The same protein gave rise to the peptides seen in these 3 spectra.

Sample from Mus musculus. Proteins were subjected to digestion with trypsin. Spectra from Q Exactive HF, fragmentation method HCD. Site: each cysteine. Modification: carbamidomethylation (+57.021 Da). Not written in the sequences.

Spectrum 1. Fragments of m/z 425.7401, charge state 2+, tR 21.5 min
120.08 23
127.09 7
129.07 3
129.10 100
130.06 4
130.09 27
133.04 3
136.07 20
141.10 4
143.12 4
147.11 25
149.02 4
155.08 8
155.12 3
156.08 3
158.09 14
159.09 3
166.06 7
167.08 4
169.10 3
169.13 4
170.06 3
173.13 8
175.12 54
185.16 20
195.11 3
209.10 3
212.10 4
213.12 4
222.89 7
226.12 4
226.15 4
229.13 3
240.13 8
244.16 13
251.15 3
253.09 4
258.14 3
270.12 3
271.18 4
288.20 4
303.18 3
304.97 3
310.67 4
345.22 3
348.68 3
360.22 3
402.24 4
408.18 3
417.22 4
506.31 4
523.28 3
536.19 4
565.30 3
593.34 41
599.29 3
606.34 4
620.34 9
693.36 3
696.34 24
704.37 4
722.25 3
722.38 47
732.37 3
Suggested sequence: KESAFLR [0.99]
Peak assignments:
120.08 23 imm. F
127.09 7 ?
129.07 3 ?
129.10 100 ?
130.06 4 ?
130.09 27 ?
133.04 3 ?
136.07 20 ?
141.10 4 ?
143.12 4 ?
147.11 25 ?
149.02 4 ?
155.08 8 ?
155.12 3 ?
156.08 3 ?
158.09 14 y_1-NH3+
159.09 3 ?
166.06 7 ?
167.08 4 ?
169.10 3 ?
169.13 4 ?
170.06 3 ?
173.13 8 ?
175.12 54 y_1+
185.16 20 ?
195.11 3 ?
209.10 3 ?
212.10 4 ?
213.12 4 ?
222.89 7 ?
226.12 4 ?
226.15 4 ?
229.13 3 ?
240.13 8 b_2-H2O+
244.16 13 ?
251.15 3 ?
253.09 4 ?
258.14 3 b_2+
270.12 3 ?
271.18 4 y_2-NH3+
288.20 4 y_2+
303.18 3 ?
304.97 3 ?
310.67 4 ?
345.22 3 ?
348.68 3 ?
360.22 3 ?
402.24 4 ?
408.18 3 ?
417.22 4 prec-NH3++
506.31 4 y_4+
523.28 3 ?
536.19 4 ?
565.30 3 ?
593.34 41 y_5+
599.29 3 ?
606.34 4 ?
620.34 9 ?
693.36 3 ?
696.34 24 ?
704.37 4 y_6-H2O+
722.25 3 ?
722.38 47 y_6+
732.37 3 ?

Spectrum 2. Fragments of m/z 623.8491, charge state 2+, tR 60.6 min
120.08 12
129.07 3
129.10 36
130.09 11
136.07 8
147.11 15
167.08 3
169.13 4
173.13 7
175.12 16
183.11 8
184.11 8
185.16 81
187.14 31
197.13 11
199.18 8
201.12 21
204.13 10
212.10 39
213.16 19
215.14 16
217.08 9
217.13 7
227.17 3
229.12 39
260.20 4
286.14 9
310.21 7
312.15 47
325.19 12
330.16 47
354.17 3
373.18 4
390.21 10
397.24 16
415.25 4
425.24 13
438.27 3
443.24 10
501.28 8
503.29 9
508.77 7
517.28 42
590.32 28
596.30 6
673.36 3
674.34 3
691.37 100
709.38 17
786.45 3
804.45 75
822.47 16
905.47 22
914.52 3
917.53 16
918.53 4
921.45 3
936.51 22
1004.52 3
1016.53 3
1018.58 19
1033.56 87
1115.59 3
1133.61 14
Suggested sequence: IDTLITSLSQR [0.99]
Peak assignments:
120.08 12 ?
129.07 3 ?
129.10 36 ?
130.09 11 ?
136.07 8 ?
147.11 15 ?
167.08 3 ?
169.13 4 ?
173.13 7 ?
175.12 16 y_1+
183.11 8 ?
184.11 8 ?
185.16 81 ?
187.14 31 int. TL-CO
197.13 11 int. TL-H2O
199.18 8 int. LI-CO
201.12 21 a_2+
204.13 10 ?
212.10 39 ?
213.16 19 ?
215.14 16 int. TL
217.08 9 int. DT
217.13 7 ?
227.17 3 int. LI
229.12 39 b_2+
260.20 4 ?
286.14 9 ?
310.21 7 ?
312.15 47 b_3-H2O+
325.19 12 ?
330.16 47 b_3+
354.17 3 ?
373.18 4 y_3-NH3+
390.21 10 y_3+
397.24 16 ?
415.25 4 a_4+
425.24 13 b_4-H2O+
438.27 3 ?
443.24 10 b_4+
501.28 8 ?
503.29 9 y_4+
508.77 7 ?
517.28 42 ?
590.32 28 y_5+
596.30 6 ?
673.36 3 y_6-H2O+
674.34 3 y_6-NH3+
691.37 100 y_6+
709.38 17 ?
786.45 3 y_7-H2O+
804.45 75 y_7+
822.47 16 ?
905.47 22 ?
914.52 3 ?
917.53 16 y_8+
918.53 4 ?
921.45 3 ?
936.51 22 ?
1004.52 3 ?
1016.53 3 ?
1018.58 19 y_9+
1033.56 87 ?
1115.59 3 y_10-H2O+
1133.61 14 y_10+

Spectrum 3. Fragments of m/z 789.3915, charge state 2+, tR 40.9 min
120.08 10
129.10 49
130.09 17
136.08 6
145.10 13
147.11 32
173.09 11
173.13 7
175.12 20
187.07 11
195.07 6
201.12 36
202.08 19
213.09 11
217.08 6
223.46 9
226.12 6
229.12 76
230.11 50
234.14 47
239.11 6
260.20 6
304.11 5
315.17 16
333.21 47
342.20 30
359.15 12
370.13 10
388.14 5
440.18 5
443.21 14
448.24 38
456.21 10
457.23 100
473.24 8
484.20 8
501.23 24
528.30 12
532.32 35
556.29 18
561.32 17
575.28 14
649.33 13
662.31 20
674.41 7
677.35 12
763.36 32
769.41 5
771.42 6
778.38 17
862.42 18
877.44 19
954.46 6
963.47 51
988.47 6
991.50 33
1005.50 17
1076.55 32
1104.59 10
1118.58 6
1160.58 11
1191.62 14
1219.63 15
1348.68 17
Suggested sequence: TQETLQVECTQLK [0.99]
Peak assignments:
120.08 10 ?
129.10 49 y_1-H2O+
130.09 17 y_1-NH3+
136.08 6 ?
145.10 13 ?
147.11 32 y_1+
173.09 11 ?
173.13 7 ?
175.12 20 ?
187.07 11 ?
195.07 6 ?
201.12 36 ?
202.08 19 ?
213.09 11 b_2-NH3+
217.08 6 ?
223.46 9 ?
226.12 6 ?
229.12 76 ?
230.11 50 b_2+
234.14 47 ?
239.11 6 ?
260.20 6 y_2+
304.11 5 ?
315.17 16 ?
333.21 47 ?
342.20 30 ?
359.15 12 b_3+
370.13 10 ?
388.14 5 ?
440.18 5 ?
443.21 14 ?
448.24 38 ?
456.21 10 ?
457.23 100 ?
473.24 8 ?
484.20 8 ?
501.23 24 ?
528.30 12 ?
532.32 35 ?
556.29 18 ?
561.32 17 ?
575.28 14 ?
649.33 13 y_5+
662.31 20 ?
674.41 7 ?
677.35 12 ?
763.36 32 ?
769.41 5 ?
771.42 6 ?
778.38 17 y_6+
862.42 18 ?
877.44 19 y_7+
954.46 6 ?
963.47 51 ?
988.47 6 y_8-NH3+
991.50 33 ?
1005.50 17 y_8+
1076.55 32 ?
1104.59 10 ?
1118.58 6 y_9+
1160.58 11 ?
1191.62 14 ?
1219.63 15 y_10+
1348.68 17 y_11+
Probably co-isolated: TASESISNLSEAGSVK (2+), giving b_2+ 173.09 | y_3+ 333.21 | y_7+ 677.35 | y_10+ 991.50 | y_11+ 1104.59 | y_12+ 1191.62

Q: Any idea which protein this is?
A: Centromere-associated protein E (Cenpe, Q6RT24).